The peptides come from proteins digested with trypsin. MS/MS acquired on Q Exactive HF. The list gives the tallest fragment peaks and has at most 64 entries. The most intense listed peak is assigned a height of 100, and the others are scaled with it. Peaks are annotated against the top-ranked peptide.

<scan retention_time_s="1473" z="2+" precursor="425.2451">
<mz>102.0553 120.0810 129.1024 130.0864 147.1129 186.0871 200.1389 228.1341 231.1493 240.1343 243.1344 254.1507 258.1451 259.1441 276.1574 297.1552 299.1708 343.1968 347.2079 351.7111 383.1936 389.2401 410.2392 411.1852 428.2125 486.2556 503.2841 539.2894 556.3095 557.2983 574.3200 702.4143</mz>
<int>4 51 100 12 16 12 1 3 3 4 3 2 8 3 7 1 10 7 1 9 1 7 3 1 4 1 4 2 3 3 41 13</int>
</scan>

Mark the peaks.
immonium E (102.0553), immonium F (120.0810), y1-H2O (129.1024), y1-NH3 (130.0864), y1 (147.1129), internal AN (186.0871), internal KA (200.1389), internal NL (228.1341), internal LE (243.1344), y2-H2O (258.1451), b2-NH3 (259.1441), y2 (276.1574), internal ANL (299.1708), y6-NH3²⁺ (343.1968), b3 (347.2079), y6²⁺ (351.7111), y3 (389.2401), internal ANLE (428.2125), y4-NH3 (486.2556), y4 (503.2841), y5-H2O (556.3095), y5 (574.3200), y6 (702.4143)

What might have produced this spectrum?
FKANLEK, very strong, 99%

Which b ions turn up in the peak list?
b3.

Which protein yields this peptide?
Myosin-10 (MYH10, P35580), residues 1218 to 1224.

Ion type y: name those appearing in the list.
y1, y2, y3, y4, y5 and y6.

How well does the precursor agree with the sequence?
Expected m/z 425.2451; deviation +0.1 ppm.